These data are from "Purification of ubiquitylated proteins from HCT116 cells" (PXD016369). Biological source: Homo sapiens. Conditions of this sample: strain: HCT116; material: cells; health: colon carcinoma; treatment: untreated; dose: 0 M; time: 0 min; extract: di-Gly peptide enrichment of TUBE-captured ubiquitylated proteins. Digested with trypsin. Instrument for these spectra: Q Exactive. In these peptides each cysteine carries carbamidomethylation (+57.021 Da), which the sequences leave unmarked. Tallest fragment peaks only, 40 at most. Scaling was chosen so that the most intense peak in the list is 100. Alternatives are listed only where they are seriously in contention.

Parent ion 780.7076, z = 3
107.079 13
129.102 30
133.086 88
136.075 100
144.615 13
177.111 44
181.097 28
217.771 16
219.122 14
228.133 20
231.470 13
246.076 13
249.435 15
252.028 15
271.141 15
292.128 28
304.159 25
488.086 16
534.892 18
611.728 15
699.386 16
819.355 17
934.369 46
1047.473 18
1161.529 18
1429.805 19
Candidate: YQGVNLYVK[GG]NLDDGIDDER
Match confidence: 0.90
Also possible: none close
PTMs: a diglycine remnant of ubiquitin on K9
Monoisotopic mass: 2339.1030 Da
Precursor mass error: -0.9 ppm
Intensity explained: 32%
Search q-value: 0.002
Precursor neutral mass: 2339.101 Da
Residues whose order the peaks leave open: Y1-Q2, G3-L11, D12-D17, E18-R19
Annotation: immonium Y = 136.075; internal GVN = 271.141; b2 = 292.128; y2 = 304.159; y8 = 934.369